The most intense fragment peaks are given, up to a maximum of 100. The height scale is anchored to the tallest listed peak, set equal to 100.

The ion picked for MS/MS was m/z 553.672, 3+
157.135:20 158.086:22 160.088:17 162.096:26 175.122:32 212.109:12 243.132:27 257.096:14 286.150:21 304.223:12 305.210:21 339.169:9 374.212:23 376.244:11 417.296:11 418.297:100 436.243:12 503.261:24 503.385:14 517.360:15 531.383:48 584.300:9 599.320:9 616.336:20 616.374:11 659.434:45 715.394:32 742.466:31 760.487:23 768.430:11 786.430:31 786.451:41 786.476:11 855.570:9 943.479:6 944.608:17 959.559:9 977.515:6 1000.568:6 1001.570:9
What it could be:
1. [iTRAQ8plex]-LLQTIAVLEAQR (0.99)
Modified residues: an iTRAQ 8-plex tag on the N-terminus; Formula: C67[13C]7H131N20[15N]O21; Monoisotopic mass: 1658.0034 Da; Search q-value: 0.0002; Protein: ZZ-type zinc finger-containing protein 3 (Zzz3, Q6KAQ7); Residues: 513-524; Observed mass: 1657.994 Da; Residues the ladder does not order: A10-R12
Matched peaks:
374.21	y3
503.26	y4
616.34	y5
786.45	y7
1000.57	y9
418.30	b1
531.38	b2
659.43	b3
760.49	b4
944.61	b6
286.15	y2-NH3
599.32	y5-NH3
768.43	y7-H2O
742.47	b4-H2O
855.57	b5-H2O
503.39	a2
243.13	internal-LE
305.21	whole tag

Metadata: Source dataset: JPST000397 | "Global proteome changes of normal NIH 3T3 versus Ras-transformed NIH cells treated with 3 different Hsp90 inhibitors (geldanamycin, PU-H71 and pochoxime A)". The sample was taken from Mus musculus. Sample conditions: material: cultured fibroblast cells; time: 24 h treatment; medium: DMEM with 10% fetal bovine serum; mixed in run: normal NIH-3T3 and Ras-transformed NIH-3T3 cells treated with vehicle (DMSO), geldanamycin, PU-H71 or pochoxime A. The proteins had been digested by trypsin. Recorded on TripleTOF 5600.